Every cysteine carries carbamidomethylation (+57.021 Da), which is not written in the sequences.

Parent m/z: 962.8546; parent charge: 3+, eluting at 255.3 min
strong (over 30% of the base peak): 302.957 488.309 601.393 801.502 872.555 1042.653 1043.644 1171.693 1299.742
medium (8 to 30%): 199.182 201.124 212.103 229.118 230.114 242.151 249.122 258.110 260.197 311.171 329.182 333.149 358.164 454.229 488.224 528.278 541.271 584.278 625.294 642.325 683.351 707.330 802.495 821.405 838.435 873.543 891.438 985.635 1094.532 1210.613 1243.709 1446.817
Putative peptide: VSLNNNPVSWVQTFGAEGLASLLDILK with an M+1 precursor, 0.90
Modifications: none; Monoisotopic mass: 2884.5335 Da; Intensity explained: 73%; Source protein: Protein diaphanous homolog 1 (DIAPH1, O60610); Protein's organism: Homo sapiens
Peak identities: 1042.65 (y10), 872.56 (y8), 1299.74 (y13), 801.50 (y7), 488.31 (y4), 601.39 (y5), 1171.69 (y11), 625.29 (b6-NH3), 212.10 (internal NP), 260.20 (y2), 1094.53 (b10-NH3), 258.11 (internal GAE), 642.33 (b6), 1210.61 (b11), 821.41 (b8-NH3), 201.12 (internal SL), 838.44 (b8), 230.11 (internal QT), 528.28 (b5), 985.64 (y9), 1446.82 (y14), 311.17 (internal NPV), 229.12 (internal LD), 242.15 (internal GLA), 249.12 (internal TF), 329.18 (internal VQT)

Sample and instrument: The biological source of the sample is Homo sapiens. enzyme=trypsin. The method of fragmentation was HCD.